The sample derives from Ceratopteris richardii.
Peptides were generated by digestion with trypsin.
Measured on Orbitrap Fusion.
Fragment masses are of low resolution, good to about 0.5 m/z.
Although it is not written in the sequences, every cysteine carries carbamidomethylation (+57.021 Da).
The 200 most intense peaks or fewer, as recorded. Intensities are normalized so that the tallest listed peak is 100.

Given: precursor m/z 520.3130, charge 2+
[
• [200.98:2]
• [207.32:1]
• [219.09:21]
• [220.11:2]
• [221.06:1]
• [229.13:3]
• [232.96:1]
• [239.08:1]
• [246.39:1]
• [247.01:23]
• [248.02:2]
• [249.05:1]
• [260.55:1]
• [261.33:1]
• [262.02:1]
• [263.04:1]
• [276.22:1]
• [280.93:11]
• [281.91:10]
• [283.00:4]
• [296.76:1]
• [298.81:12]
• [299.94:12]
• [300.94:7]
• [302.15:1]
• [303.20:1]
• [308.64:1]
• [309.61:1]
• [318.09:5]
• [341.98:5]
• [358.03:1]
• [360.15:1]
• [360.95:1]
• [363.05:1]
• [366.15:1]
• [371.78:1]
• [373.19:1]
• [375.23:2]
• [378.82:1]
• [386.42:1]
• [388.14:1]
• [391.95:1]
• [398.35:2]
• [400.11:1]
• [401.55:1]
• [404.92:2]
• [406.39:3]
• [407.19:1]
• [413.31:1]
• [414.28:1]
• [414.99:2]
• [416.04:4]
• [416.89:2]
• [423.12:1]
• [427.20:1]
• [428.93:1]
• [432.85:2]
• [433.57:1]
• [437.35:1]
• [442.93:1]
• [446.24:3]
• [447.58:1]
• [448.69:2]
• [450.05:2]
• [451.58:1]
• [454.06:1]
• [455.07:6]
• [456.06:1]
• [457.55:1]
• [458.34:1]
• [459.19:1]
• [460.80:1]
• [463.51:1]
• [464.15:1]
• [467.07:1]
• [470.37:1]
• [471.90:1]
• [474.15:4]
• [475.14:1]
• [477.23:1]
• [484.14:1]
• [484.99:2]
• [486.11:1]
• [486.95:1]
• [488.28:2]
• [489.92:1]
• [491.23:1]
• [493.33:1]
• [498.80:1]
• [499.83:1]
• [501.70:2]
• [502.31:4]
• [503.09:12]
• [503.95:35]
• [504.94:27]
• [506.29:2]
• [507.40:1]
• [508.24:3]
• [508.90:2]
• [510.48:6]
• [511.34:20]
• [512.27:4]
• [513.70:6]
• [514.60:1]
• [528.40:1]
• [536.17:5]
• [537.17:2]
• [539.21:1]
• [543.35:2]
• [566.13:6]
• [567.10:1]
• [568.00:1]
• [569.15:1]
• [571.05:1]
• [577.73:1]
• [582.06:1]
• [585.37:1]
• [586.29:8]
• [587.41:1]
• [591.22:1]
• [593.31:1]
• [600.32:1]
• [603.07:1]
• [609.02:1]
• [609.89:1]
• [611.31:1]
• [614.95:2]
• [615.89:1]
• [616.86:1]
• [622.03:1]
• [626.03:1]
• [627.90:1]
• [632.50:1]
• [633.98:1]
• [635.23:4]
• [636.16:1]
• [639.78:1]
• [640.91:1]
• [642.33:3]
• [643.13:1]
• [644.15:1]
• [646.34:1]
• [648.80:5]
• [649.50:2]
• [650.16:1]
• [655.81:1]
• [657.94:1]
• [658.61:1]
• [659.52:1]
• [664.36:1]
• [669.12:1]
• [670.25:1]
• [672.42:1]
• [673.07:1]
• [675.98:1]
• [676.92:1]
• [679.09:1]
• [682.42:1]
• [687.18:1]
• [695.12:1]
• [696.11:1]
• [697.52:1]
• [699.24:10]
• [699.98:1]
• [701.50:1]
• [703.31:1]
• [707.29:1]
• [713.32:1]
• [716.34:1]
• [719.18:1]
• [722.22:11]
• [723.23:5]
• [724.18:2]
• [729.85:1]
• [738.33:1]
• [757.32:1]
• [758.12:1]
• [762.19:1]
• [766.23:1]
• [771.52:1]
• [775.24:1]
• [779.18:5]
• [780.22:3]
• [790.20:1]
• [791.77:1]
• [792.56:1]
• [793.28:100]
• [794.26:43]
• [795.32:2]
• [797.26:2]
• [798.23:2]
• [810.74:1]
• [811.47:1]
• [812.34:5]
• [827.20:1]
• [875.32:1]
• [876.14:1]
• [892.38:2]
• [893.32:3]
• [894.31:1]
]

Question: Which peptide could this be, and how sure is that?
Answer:
  FVASVYILK: confident, 99%

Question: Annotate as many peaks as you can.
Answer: 219.09 = a2 | 247.01 = b2 | 299.94 = b3-H2O | 503.95 = b5 | 511.34 = precursor-H2O++ | 536.17 = y4 | 537.17 = y4 13C | 635.23 = y5 | 636.16 = y5 13C | 722.22 = y6 | 723.23 = y6 13C | 780.22 = b7 | 793.28 = y7 | 794.26 = y7 13C | 892.38 = y8 | 893.32 = b8 | 894.31 = b8 13C